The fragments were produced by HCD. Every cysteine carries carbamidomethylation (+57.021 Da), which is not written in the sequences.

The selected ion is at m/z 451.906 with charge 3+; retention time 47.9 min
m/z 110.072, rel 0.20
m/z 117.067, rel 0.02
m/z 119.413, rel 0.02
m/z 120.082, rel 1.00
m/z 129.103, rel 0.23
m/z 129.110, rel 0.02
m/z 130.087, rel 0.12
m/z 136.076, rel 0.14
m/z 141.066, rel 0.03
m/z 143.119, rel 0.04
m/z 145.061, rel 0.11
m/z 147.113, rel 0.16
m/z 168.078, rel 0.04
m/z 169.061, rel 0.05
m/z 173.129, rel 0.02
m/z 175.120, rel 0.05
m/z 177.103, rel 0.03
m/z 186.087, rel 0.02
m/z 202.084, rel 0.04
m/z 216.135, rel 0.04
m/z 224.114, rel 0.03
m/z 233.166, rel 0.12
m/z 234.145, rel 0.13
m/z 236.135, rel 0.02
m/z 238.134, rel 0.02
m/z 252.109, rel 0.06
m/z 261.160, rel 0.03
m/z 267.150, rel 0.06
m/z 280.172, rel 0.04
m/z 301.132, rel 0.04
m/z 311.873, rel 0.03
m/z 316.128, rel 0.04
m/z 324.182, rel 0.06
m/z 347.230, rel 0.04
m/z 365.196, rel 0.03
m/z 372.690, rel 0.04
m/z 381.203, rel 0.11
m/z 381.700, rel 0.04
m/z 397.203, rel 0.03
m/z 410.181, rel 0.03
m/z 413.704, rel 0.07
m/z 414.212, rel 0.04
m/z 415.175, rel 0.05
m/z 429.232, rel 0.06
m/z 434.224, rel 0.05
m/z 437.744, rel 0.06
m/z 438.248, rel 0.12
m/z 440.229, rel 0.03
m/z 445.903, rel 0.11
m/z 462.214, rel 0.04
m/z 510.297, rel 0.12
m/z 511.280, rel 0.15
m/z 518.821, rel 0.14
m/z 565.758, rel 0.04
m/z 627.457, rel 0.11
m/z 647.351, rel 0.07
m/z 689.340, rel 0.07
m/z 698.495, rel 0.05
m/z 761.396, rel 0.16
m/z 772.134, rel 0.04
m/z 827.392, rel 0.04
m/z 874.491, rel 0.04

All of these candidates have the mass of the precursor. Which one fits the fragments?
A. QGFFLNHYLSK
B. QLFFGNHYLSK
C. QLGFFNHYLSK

Candidate A: QGFFLNHYLSK.

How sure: 99%
Fragment ions: 110.072 -> Imm-H, 120.082 -> Imm-F, 129.103 -> y1-H2O, 130.087 -> y1-NH3, 136.076 -> Imm-Y, 147.113 -> y1, 168.078 -> b2-H2O, 169.061 -> b2-NH3, 186.087 -> b2, 216.135 -> y2-H2O, 224.114 -> internal NH-CO, 233.166 -> internal FL-CO, 234.145 -> y2, 252.109 -> internal NH, 261.160 -> internal FL, 301.132 -> internal HY, 316.128 -> b3-NH3, 324.182 -> y5²⁺, 347.230 -> y3, 365.196 -> internal LNH, 372.690 -> y6-NH3²⁺, 381.203 -> y6²⁺, 413.704 -> b7-H2O²⁺, 414.212 -> internal HYL, 415.175 -> internal NHY, 429.232 -> y7-NH3²⁺, 437.744 -> y7²⁺, 445.903 -> parent-H2O³⁺, 462.214 -> b4-H2O, 510.297 -> y4, 511.280 -> y8²⁺, 647.351 -> y5, 689.340 -> b6-H2O, 761.396 -> y6, 827.392 -> b7-NH3, 874.491 -> y7